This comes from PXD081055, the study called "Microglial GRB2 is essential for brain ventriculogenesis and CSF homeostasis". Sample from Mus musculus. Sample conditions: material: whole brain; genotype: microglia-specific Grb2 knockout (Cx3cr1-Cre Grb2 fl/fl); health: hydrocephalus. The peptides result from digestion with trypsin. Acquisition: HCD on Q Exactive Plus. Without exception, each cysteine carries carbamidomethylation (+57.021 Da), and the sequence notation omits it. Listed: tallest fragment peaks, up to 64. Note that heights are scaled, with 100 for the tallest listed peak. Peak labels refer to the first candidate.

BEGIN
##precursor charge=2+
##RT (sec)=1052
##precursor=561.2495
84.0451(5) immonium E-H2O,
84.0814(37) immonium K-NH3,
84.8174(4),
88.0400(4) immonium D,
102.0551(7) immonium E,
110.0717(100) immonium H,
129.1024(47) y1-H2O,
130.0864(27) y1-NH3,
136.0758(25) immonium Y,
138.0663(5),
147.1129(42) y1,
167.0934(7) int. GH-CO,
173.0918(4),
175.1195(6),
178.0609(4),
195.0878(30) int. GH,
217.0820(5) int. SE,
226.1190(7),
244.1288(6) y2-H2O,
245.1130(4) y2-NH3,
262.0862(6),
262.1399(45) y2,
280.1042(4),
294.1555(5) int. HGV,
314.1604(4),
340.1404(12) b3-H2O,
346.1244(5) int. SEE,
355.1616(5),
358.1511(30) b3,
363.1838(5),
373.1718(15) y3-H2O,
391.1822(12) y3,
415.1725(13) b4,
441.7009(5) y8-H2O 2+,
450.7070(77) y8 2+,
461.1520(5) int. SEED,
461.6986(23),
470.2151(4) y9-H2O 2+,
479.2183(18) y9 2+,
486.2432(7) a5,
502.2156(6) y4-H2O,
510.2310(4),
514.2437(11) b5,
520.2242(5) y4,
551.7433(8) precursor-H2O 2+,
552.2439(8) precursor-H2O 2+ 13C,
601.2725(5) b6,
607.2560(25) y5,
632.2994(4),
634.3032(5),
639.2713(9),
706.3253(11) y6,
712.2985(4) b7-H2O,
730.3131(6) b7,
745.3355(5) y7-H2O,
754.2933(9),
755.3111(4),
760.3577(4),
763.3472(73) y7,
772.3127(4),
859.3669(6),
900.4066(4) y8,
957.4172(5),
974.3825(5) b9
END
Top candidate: YGHGVSEEDK selected as M+1
P(correct): 0.90
Other contenders: KDDEEKDDK (prob. 0.05)
Different peptides fit this precursor.
PTMs: none | Molecular formula: C47H69N13O19 | Bond coverage: 9 of 9 | Observed mass: 1120.484 Da (M+1 peak)